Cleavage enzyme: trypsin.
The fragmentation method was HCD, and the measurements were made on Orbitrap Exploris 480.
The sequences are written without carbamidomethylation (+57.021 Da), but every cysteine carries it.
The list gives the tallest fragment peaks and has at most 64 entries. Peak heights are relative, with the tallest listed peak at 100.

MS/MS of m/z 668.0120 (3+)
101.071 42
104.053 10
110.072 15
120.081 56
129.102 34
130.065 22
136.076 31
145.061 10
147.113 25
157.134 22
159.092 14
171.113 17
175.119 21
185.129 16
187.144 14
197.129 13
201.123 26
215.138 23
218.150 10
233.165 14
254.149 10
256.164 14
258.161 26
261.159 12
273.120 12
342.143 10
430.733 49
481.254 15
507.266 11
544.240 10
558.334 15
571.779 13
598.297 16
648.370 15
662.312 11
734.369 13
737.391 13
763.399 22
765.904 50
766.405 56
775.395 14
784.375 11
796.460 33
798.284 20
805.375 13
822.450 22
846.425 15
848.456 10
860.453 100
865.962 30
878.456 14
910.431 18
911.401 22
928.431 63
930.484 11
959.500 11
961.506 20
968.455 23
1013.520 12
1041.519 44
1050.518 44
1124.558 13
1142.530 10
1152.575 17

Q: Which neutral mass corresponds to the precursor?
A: Result 2001.014 Da; calc: (m/z − 1.00728) × 3.

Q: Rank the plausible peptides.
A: LFAHEWSGITPDIM(+15.99)AVAK [confident]

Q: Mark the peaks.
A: 147.113 [y1] | 218.150 [y2] | 648.370 [y6] | 763.399 [y7] | 860.453 [y8] | 430.733 [y8++] | 961.506 [y9] | 481.254 [y9++] | 261.159 [b2] | 598.297 [b5] | 784.375 [b6] | 928.431 [b8] | 1041.519 [b9] | 571.779 [b10++] | 734.369 [b13++] | 129.102 [y1-H2O] | 201.123 [y2-NH3] | 796.460 [y8-CH4SO] | 910.431 [b8-H2O] | 1124.558 [b10-H2O] | 233.165 [a2] | 1013.520 [a9] | 145.061 [int SG] | 171.113 [int GI] | 187.144 [int IT-CO] | 197.129 [int IT-H2O] | 215.138 [int IT] | 544.240 [int PDIM(+15.99)A] | 104.053 [Imm-M] | 110.072 [Imm-H] | 120.081 [Imm-F] | 159.092 [Imm-W]

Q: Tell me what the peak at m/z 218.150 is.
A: The annotation at m/z 218.150 is y2, which stands for the last 2 residues (AK), charge 1+.

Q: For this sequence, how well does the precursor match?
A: Theory gives m/z 668.0083; the error is then +5.6 ppm.

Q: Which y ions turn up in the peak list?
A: y1, y2, y6, y7, y8 and y9.

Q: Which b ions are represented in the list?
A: b2, b5, b6, b8, b9, b10 and b13.